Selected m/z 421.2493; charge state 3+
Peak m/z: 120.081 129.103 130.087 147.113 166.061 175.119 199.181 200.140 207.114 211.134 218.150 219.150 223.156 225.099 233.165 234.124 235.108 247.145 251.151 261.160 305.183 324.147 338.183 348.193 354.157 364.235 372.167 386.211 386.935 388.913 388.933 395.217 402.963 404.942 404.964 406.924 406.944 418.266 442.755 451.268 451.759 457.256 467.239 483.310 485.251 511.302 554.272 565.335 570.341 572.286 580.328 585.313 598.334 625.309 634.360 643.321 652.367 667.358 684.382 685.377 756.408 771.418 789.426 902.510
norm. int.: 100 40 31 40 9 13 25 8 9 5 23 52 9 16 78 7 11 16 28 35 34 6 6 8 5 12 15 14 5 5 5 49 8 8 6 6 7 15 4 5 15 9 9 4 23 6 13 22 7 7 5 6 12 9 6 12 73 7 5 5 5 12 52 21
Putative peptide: VFIIHSFLSAK
Estimated probability: 0.99
Chemical formula: C62H96N14O14
Calculated monoisotopic mass: 1260.7230 Da
Precursor mass error: +2.4 ppm
Share of listed intensity explained: 80%
Neutral mass: 1260.726 Da
Residues the ladder does not order: V1-F2
Assigned peaks: F immonium 120.081 | y1-H2O+ 129.103 | y1-NH3+ 130.087 | y1+ 147.113 | y2-H2O+ 200.140 | internal-SF-CO 207.114 | y2+ 218.150 | a2+ 219.150 | internal-IH-CO 223.156 | internal-HS 225.099 | internal-FI-CO 233.165 | internal-SF 235.108 | b2+ 247.145 | internal-IH 251.151 | internal-FI 261.160 | y3+ 305.183 | internal-IHS 338.183 | internal-SFL 348.193 | internal-HSF-H2O 354.157 | internal-IIH 364.235 | internal-HSF 372.167 | y7-H2O++ 386.211 | y7++ 395.217 | y4+ 418.266 | y8-H2O++ 442.755 | internal-IIHS 451.268 | y8++ 451.759 | internal-IHSF 485.251 | internal-FIIH 511.302 | y5+ 565.335 | y6-H2O+ 634.360 | y6+ 652.367 | y7-H2O+ 771.418 | y7+ 789.426 | y8+ 902.510

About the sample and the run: Material from Homo sapiens was analysed. Spectra were acquired by HCD fragmentation.